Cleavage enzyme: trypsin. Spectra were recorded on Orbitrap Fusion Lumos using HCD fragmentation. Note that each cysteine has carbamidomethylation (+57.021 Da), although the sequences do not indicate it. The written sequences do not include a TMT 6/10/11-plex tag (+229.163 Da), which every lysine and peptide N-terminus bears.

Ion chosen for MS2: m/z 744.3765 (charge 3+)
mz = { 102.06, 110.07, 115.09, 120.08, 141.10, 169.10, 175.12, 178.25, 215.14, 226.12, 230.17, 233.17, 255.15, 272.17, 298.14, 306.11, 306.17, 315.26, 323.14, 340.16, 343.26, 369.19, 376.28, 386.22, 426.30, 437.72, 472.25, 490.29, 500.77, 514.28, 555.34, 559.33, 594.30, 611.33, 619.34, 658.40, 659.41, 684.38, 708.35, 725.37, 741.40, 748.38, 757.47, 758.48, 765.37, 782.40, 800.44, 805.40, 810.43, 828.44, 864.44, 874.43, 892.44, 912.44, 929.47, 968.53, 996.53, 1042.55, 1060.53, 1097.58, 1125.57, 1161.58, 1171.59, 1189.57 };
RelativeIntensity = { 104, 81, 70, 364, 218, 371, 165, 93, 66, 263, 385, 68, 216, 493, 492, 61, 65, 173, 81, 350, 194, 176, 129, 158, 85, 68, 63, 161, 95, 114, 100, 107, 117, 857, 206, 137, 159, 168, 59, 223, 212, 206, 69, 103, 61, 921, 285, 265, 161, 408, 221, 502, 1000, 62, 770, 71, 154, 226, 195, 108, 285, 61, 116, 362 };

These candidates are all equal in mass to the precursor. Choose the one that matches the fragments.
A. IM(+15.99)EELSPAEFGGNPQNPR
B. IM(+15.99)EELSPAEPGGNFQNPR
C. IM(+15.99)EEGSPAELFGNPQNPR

Candidate C.

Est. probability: 99%
Matched peaks: 892.44: b6 | 782.40: y7 | 611.33: y5 | 929.47: y8 | 874.43: b6-18 | 272.17: y2 | 298.14: internal PAE | 828.44: b6-64 | 230.17: intact tag | 169.10: internal PA | 120.08: imm F | 1189.57: b9 | 340.16: internal NPQ | 1125.57: b9-64 | 805.40: b5 | 226.12: internal PQ | 1042.55: y9 | 725.37: y6 | 864.44: a6 | 141.10: internal PA-28 | 255.15: y2-17 | 741.40: b5-64 | 619.34: b3 | 748.38: b4 | 1060.53: b8 | 343.26: b1 | 369.19: y3-17 | 315.26: a1 | 684.38: b4-64 | 175.12: y1 | 490.29: b2 | 386.22: y3 | 996.53: b8-64 | 594.30: y5-17 | 1171.59: y10 | 514.28: y4 | 102.06: imm E | 555.34: b3-64 | 426.30: b2-64 | 306.17: y5(2+) | 912.44: y8-17 | 1161.58: a9 | 765.37: y7-17 | 708.35: y6-17